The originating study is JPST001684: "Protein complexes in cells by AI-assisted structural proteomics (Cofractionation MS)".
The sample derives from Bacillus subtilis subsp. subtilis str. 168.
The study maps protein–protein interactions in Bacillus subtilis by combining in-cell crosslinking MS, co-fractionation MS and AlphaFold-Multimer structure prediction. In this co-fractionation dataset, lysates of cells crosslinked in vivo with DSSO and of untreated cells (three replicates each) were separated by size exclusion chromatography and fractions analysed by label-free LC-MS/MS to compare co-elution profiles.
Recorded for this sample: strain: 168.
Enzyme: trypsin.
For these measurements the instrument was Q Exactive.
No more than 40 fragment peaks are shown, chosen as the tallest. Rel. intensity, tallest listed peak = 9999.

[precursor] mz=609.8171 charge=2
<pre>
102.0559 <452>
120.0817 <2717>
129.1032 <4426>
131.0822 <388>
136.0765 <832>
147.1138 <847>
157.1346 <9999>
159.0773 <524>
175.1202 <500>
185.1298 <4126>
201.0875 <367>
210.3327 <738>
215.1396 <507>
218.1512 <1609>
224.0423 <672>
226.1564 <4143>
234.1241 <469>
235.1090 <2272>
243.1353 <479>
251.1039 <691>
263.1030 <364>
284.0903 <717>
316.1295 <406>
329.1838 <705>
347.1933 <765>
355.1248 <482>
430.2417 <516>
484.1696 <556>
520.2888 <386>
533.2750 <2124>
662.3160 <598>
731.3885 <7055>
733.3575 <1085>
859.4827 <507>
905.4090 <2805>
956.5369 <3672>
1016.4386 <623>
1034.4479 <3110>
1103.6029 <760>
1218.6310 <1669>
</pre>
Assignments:
y1 +R: 175.1202
y4 +PFT: 520.2888
y6 +PN: 731.3885
y7 +K: 859.4827
y7^2: 430.2417
y8 +P: 956.5369
y9 +F: 1103.6029
b2 +DF: 263.1030
a2: 235.1090
precursor: 1218.6310
imm. F: 120.0817
Possible peptides:
1. DFPKPNPFTR	very high, 99%
Mods: none | Calculated mass: 1217.6193 Da | Mass error: +0.3 ppm | Explained intensity: 31% | Bond coverage: 6 of 9 | Protein match: Molybdopterin molybdenumtransferase (moeA, O31703) | Residues: 346-355 | Observed mass: 1217.620 Da | Order taken from the database: P5-N6, P7-T9